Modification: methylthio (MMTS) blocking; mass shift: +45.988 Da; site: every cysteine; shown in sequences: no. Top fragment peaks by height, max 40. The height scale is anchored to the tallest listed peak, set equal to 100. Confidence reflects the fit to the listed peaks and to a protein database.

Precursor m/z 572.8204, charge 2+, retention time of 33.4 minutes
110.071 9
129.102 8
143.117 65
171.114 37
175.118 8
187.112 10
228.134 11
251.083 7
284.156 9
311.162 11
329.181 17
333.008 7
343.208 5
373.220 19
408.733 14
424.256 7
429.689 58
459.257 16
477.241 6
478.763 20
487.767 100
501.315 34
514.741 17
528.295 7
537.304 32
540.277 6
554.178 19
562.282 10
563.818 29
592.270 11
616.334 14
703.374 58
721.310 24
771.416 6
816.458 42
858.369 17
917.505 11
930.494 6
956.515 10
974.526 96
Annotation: 143.117 a2, 171.114 b2, 175.118 y1, 228.134 b3, 329.181 b4, 373.220 y3, 408.733 y7^2, 424.256 b5-H2O, 459.257 y8^2, 478.763 y9-H2O^2, 487.767 y9^2, 501.315 y4, 528.295 y10-H2O^2, 537.304 y10^2, 563.818 parent-H2O^2, 703.374 y6, 816.458 y7, 917.505 y8, 956.515 y9-H2O, 974.526 y9
Leading candidate: AVGTLSDKPTR
Estimated probability: 99%
Modified residues: none
Elemental formula: C48H85N15O17
Calculated mass: 1143.6248 Da
Precursor error: +1.3 ppm
Intensity explained: 71%
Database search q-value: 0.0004
Precursor neutral mass: 1143.626 Da

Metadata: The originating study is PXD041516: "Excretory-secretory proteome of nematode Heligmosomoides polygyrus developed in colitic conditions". Species: Heligmosomoides polygyrus bakeri. Digestion protease: trypsin. The peptides were measured on LTQ Orbitrap Elite.